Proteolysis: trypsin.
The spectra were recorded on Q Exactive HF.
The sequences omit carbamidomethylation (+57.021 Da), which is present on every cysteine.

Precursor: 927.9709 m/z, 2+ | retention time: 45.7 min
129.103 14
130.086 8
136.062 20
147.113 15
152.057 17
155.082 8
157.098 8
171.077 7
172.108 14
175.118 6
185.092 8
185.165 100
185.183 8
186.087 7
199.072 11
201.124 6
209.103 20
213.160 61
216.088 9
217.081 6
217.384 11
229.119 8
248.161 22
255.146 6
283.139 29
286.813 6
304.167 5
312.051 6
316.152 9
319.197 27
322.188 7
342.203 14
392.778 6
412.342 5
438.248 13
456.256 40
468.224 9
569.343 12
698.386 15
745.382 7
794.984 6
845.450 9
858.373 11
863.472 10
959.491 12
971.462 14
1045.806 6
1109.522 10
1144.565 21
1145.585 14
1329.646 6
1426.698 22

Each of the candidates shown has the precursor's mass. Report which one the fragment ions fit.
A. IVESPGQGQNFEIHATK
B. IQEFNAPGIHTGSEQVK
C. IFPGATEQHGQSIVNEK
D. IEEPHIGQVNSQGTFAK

Option A.

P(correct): 0.99
Fragment annotation: a(2) = 185.165, b(2) = 213.160, y(4) = 456.256, internal-PGQ = 283.139, y(3) = 319.197, y(13) = 1426.698, y(2) = 248.161, y(10) = 1144.565, internal-HA = 209.103, y(1) = 147.113, y(6) = 698.386, y(1)-H2O = 129.103, b(3) = 342.203, y(4)-H2O = 438.248, y(8) = 959.491, y(5) = 569.343, internal-ES-H2O = 199.072, internal-VES = 316.152, y(7) = 845.450, internal-SP-CO = 157.098, internal-SP = 185.092, internal-PG = 155.082, internal-VE = 229.119, y(1)-NH3 = 130.086, internal-IHA = 322.188, internal-GQ = 186.087, internal-ES = 217.081, internal-VE-CO = 201.124, y(12) = 1329.646